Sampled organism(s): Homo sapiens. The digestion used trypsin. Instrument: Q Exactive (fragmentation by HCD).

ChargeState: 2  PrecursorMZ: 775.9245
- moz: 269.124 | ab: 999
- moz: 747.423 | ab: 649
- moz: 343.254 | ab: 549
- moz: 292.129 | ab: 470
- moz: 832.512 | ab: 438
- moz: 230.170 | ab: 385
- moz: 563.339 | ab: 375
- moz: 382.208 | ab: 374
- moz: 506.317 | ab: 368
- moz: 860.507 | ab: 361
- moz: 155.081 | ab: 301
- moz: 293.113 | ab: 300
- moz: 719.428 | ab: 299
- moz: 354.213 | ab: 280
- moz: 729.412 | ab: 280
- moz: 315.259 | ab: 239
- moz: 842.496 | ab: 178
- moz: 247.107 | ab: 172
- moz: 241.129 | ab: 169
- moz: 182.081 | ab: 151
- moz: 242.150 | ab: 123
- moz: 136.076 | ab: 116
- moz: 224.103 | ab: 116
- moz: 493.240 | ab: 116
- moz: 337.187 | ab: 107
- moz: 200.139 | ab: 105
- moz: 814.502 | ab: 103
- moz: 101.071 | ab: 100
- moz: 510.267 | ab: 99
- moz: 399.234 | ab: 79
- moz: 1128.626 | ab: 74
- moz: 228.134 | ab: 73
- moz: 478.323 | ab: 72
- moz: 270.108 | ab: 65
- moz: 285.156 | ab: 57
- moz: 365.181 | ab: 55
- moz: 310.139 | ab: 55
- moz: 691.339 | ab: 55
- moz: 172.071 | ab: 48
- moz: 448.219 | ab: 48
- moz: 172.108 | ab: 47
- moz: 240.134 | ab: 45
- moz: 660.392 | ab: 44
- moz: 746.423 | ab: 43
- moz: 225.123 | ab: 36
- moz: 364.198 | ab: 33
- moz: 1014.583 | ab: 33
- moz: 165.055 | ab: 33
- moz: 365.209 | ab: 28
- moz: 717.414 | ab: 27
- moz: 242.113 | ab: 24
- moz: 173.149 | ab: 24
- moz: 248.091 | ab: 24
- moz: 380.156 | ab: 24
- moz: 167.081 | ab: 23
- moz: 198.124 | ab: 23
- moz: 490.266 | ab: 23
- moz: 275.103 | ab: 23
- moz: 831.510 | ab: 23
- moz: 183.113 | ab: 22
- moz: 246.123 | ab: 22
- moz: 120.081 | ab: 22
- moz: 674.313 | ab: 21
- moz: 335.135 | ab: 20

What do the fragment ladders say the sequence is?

Precursor (2+) at m/z 775.9245: neutral mass 1549.834 Da.

Take water plus a proton (19.018) as the start and read the y series from the C-terminus:
y1 182.081: +163.063 = Y
y2 310.139: +128.058 = Q
y ion 691.339: +381.200 = an unassigned stretch
From the end of the y ladder to the whole peptide (MH+): 859.50 = an unassigned stretch

We read the b series from the N-terminus, starting from a proton (1.007):
b1 343.254: +342.247 = L/I with the terminal +229.16
b2 506.317: +163.063 = Y
b3 563.339: +57.022 = G
b4 660.392: +97.053 = P
b5 747.423: +87.031 = S
b6 860.507: +113.084 = L/I
b8 1014.583: +154.076 = possibly G + P
b9 1128.626: +114.043 = N
Last b -> MH+ - H2O (whole peptide): 404.21 = an unassigned stretch

Given the precursor mass, the b ion at 1128.626 and the y ion at 310.139 break bonds that are 113.08 apart: L/I

Reading, N- to C-terminus: (+229.16)-LYGPSL[gap 154.076]NLQY (unresolved stretches are given as masses). L stands for leucine or isoleucine, which have the same mass.

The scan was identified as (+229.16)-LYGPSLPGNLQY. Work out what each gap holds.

154.076 Da is PG, whose residues add up to 154.074.
Calculated mass 1549.834 Da; observed 1549.834 Da.

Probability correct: 99%
Fragment annotation:
182.081	y1
310.139	y2
691.339	y6
343.254	b1
506.317	b2
563.339	b3
660.392	b4
747.423	b5
860.507	b6
1014.583	b8
1128.626	b9
292.129	y2-H2O
293.113	y2-NH3
674.313	y6-NH3
729.412	b5-H2O
842.496	b6-H2O
315.259	a1
478.323	a2
719.428	a5
832.512	a6
155.081	internal-GP
172.071	internal-GN
200.139	internal-NL-CO
224.103	internal-GPS-H2O
228.134	internal-NL
242.113	internal-GPS
242.150	internal-LQ
269.124	internal-PGN
285.156	internal-GNL
382.208	internal-LPGN
510.267	internal-PGNLQ
101.071	immonium Q
136.076	immonium Y
230.170	cleaved tag